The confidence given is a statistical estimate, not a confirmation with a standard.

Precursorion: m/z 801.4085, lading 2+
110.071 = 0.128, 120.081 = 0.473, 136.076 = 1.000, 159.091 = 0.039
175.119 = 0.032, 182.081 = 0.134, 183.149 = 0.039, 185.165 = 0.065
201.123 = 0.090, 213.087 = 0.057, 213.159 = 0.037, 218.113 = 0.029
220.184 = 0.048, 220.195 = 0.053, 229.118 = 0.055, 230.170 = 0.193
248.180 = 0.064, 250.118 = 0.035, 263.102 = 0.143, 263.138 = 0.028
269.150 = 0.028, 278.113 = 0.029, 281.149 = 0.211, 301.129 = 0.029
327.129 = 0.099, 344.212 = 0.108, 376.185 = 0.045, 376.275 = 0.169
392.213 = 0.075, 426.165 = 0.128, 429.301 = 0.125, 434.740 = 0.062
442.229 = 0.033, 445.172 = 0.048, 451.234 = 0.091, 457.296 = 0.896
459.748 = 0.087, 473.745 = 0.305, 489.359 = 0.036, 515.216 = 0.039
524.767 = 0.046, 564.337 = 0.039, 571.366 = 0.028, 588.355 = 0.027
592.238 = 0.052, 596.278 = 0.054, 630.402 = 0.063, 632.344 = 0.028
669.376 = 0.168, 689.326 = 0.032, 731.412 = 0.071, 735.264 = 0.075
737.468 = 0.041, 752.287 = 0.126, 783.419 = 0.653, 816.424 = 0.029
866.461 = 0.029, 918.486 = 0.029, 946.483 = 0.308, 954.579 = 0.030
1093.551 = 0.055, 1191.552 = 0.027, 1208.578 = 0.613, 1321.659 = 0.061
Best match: [TMT6plex]-NIPDNYFDIVY (high, 99%)
Mods: a TMT 6/10/11-plex tag on the N-terminus
Calculated mass: 1600.7976 Da
Error: +3.0 ppm
Bonds covered: 9 of 10
Order not shown by the fragments: P3-D4
Fragment matches: y1 = 182.081, y2 = 281.149, b1 = 344.212, b2 = 457.296, b4 = 669.376, b5 = 783.419, b6 = 946.483, b7 = 1093.551, b8 = 1208.578, b9 = 1321.659, y2-H2O = 263.138, b8-NH3 = 1191.552, a2 = 429.301, a6 = 918.486, int(IV-CO) = 185.165, int(DI-CO) = 201.123, int(PD) = 213.087, int(IV) = 213.159, int(DI) = 229.118, int(NY-CO) = 250.118, int(FD) = 263.102, int(NY) = 278.113, int(PDN) = 327.129, int(FDI) = 376.185, int(YFD) = 426.165, int(PDNYFD) = 752.287, imm(F) = 120.081, imm(Y) = 136.076, cleaved tag = 230.170

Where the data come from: Biological source: Oceanidesulfovibrio marinus. Sample details: run type: fraction series; strain: CS1; material: cells. Protease: trypsin. Fragmentation: HCD; instrument: Q Exactive Plus.